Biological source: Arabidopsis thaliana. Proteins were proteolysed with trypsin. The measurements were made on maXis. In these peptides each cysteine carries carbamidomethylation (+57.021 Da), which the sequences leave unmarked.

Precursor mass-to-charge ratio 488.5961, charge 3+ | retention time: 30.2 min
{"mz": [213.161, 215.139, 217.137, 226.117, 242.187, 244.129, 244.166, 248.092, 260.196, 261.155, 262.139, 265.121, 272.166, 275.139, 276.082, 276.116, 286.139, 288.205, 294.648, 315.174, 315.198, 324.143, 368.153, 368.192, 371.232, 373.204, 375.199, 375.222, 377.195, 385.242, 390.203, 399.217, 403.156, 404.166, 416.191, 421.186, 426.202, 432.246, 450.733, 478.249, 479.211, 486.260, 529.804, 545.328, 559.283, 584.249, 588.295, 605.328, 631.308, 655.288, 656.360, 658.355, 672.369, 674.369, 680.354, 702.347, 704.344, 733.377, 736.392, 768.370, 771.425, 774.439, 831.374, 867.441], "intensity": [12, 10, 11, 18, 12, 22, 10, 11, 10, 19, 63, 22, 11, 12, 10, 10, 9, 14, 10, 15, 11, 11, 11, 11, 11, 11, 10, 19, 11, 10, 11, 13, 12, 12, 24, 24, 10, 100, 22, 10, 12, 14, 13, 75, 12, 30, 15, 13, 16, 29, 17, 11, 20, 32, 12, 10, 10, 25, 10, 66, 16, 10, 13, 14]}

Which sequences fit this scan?
1. LKEYANAEIGLDK | near certain

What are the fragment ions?
262.139 y(2)
375.222 y(3)
432.246 y(4)
545.328 y(5)
674.369 y(6)
373.204 y(7)++
242.187 b(2)
371.232 b(3)
605.328 b(5)
244.129 y(2)-H2O
656.360 y(6)-H2O
588.295 b(5)-NH3
702.347 b(6)-NH3
286.139 int. GLD